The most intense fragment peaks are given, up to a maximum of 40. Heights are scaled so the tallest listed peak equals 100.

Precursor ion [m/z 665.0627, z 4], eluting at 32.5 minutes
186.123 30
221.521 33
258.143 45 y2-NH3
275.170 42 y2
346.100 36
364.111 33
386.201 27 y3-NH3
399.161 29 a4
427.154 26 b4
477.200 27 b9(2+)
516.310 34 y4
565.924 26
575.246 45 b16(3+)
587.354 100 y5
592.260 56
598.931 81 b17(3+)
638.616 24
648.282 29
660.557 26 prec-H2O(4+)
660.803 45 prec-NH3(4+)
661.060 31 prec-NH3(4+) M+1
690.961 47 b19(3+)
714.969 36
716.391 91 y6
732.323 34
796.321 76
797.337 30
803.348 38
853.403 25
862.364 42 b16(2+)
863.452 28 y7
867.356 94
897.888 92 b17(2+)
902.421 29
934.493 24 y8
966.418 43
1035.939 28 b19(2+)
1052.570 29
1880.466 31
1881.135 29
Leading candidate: SDSHGPKEDGGFRHSEAFEALQQK, probability 90%
PTMs: none; Chemical formula: C113H169N35O40; Calculated monoisotopic mass: 2656.2266 Da; Backbone bonds with an ion: 8 of 23; Protein: Cytoskeleton-associated protein 4 (CKAP4, Q07065); Protein positions: 382-405; Measured neutral mass: 2656.222 Da

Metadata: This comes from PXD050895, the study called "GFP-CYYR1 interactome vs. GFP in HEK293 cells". Sampled organism(s): Homo sapiens. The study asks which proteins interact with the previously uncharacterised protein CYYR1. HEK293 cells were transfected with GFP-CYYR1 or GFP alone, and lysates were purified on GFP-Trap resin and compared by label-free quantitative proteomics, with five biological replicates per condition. Recorded for this sample: strain: HEK293; material: cell lysate; extract: GFP-Trap affinity pull-down. The digest was prepared with trypsin. Acquisition: HCD on Q Exactive HF-X.